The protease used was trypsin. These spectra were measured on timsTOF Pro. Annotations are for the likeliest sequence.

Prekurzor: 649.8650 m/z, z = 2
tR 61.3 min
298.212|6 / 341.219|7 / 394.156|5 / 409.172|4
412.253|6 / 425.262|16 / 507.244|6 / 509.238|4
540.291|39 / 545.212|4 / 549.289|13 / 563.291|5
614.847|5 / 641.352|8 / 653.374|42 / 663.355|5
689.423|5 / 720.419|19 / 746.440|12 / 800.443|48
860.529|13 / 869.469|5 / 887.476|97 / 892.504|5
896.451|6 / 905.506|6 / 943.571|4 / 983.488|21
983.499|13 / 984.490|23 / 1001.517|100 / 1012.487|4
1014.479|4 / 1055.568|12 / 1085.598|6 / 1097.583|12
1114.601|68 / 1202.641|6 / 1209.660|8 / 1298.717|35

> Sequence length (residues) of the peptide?
The peptide has 11 residues.

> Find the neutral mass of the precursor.
1297.715 Da, where the mass equals 2 times (m/z − 1.00728).

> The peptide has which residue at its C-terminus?
Arginine, written R.

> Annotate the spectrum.
- 425.26: y3 +LHR
- 540.29: y4 +D
- 653.37: y5 +I
- 800.44: y6 +F
- 887.48: y7 +S
- 1001.52: y8 +N
- 1114.60: y9 +L
- 298.21: b3 +ALL
- 412.25: b4 +N
- 869.47: y7-H2O
- 983.50: y8-H2O
- 984.49: y8-NH3
- 1097.58: y9-NH3
- 549.29: y9-NH3++
- 641.35: parent-NH3++
- 1298.72: parent
- 341.22: int. LLN

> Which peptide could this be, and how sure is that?
ALLNSFIDLHR [0.99]